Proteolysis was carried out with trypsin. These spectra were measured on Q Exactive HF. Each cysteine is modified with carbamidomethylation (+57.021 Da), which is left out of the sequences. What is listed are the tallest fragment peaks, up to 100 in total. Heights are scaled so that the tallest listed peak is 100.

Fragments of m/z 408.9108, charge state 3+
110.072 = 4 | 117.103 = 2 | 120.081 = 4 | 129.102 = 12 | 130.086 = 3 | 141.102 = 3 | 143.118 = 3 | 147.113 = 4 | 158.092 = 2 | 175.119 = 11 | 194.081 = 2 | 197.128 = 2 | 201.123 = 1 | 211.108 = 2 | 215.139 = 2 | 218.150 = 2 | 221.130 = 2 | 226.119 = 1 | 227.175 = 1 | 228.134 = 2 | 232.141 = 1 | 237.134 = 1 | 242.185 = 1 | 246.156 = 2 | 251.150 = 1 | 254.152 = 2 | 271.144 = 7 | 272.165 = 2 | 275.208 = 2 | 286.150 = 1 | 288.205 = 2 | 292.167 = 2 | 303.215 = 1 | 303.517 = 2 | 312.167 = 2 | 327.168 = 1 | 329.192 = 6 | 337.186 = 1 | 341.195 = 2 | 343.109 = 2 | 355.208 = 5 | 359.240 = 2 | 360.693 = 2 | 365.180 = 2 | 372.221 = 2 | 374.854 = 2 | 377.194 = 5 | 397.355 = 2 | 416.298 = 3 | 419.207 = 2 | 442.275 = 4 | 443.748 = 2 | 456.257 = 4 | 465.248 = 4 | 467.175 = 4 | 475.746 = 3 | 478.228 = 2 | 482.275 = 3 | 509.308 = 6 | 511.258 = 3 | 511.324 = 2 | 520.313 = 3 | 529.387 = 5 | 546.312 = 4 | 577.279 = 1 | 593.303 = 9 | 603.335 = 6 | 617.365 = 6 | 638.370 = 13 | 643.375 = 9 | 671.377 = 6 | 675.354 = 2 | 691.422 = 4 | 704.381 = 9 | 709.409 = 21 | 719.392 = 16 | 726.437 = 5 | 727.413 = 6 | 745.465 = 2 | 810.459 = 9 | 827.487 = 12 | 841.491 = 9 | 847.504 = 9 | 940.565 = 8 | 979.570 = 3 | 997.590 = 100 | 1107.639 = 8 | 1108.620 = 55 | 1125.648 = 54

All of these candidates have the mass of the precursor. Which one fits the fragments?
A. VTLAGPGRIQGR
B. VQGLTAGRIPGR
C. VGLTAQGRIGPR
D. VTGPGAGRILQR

B: VQGLTAGRIPGR. b and y ions with a match: 5 for A, 10 for B, 4 for C and 3 for D.

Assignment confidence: almost certain
Interpreted peaks: y1-NH3 = 158.092; y1 = 175.119; internal LT-H2O = 197.128; b2-NH3 = 211.108; internal LT = 215.139; b2 = 228.134; y2 = 232.141; y3-NH3 = 312.167; y3 = 329.192; y7-NH3(2+) = 355.208; y4 = 442.275; y6-NH3 = 638.370; y7-NH3 = 709.409; y7 = 726.437; y8-NH3 = 810.459; y8 = 827.487; y9 = 940.565; y10 = 997.590; y11-H2O = 1107.639; y11-NH3 = 1108.620; y11 = 1125.648